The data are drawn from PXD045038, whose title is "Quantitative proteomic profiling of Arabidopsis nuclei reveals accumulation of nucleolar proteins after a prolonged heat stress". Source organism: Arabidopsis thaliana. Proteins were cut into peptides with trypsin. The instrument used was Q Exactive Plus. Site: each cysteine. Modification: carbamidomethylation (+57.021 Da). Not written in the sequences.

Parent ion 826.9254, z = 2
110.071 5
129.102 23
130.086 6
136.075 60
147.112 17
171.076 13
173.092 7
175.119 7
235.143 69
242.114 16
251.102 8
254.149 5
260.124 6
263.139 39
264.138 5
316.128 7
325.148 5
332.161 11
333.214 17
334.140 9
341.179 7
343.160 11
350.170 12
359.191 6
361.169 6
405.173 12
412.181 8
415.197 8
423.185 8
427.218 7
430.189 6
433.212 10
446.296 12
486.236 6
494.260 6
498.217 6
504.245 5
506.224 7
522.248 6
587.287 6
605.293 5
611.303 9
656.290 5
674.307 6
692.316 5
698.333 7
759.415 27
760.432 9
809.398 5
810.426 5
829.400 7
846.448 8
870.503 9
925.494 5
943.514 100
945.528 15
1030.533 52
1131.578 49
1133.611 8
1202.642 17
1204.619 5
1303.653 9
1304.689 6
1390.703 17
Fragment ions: 147.112 -> y1+ | 333.214 -> y3+ | 446.296 -> y4+ | 759.415 -> y7+ | 846.448 -> y8+ | 943.514 -> y9+ | 1030.533 -> y10+ | 1131.578 -> y11+ | 1202.642 -> y12+ | 1303.653 -> y13+ | 1390.703 -> y14+ | 263.139 -> b2+ | 350.170 -> b3+ | 522.248 -> b5+ | 129.102 -> y1-H2O+ | 130.086 -> y1-NH3+ | 925.494 -> y9-H2O+ | 332.161 -> b3-H2O+ | 433.212 -> b4-H2O+ | 504.245 -> b5-H2O+ | 605.293 -> b6-H2O+ | 692.316 -> b7-H2O+ | 235.143 -> a2+ | 494.260 -> a5+ | 173.092 -> internal-TA | 242.114 -> internal-STA-H2O | 251.102 -> internal-YS | 260.124 -> internal-STA | 361.169 -> internal-STAT | 423.185 -> internal-YSTA | 427.218 -> internal-PSEI | 498.217 -> internal-PSPSE | 611.303 -> internal-PSPSEI | 136.075 -> Imm-Y
Candidates, best first:
1. VYSTATSPSPSEISVK [low]
2. VYSTATSPSPSELSVK [low]
Observed mass: 1651.836 Da